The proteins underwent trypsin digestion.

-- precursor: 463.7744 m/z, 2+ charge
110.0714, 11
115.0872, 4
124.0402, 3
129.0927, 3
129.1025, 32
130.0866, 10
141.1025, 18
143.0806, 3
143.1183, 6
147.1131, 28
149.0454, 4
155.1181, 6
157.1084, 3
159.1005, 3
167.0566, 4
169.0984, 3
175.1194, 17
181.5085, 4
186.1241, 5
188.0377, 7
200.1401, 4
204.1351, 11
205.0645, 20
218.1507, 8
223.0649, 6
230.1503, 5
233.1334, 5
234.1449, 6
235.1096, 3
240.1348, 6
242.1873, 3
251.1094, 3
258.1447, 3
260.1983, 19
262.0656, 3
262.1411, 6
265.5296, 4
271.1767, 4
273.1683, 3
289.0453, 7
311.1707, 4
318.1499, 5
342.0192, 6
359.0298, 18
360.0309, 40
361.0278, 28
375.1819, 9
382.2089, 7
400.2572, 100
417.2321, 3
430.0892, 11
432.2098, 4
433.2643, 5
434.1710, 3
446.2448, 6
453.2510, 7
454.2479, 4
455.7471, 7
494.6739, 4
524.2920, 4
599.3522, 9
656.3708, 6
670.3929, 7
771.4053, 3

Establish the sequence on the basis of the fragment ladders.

The precursor is at m/z 463.7744, its charge is 2+, and its neutral mass is 925.534 Da.

The b-ion series, read from the N-terminus, with a start of 1.007 (one proton):
b2 143.0806: +142.0733 = maybe A + A
b3 240.1348: +97.0542 = P
b4 311.1707: +71.0359 = A
b5 382.2089: +71.0382 = A
b6 453.2510: +71.0421 = A
b7 524.2920: +71.0410 = A
Remaining mass between the last b ion and MH+ - H2O: 384.24 = a gap, not read here

The steps fix <142.0733>PAAAA<384.24>, where a mass stands for residues that they leave open.

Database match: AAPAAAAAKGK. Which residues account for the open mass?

142.0733: AA, 142.074 by calculation
384.24: AKGK, 384.249 by calculation
Its calculated mass is 925.535 Da, and the precursor gives 925.534.

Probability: 0.99
Peak labels: 129.1025 (y1-H2O), 147.1131 (y1), 204.1351 (y2), 130.0866 (y1-NH3), 599.3522 (y7-NH3), 453.2510 (b6), 382.2089 (b5), 670.3929 (y8-NH3), 240.1348 (b3), 186.1241 (y2-H2O), 311.1707 (b4), 524.2920 (b7), 115.0872 (a2), 143.0806 (b2)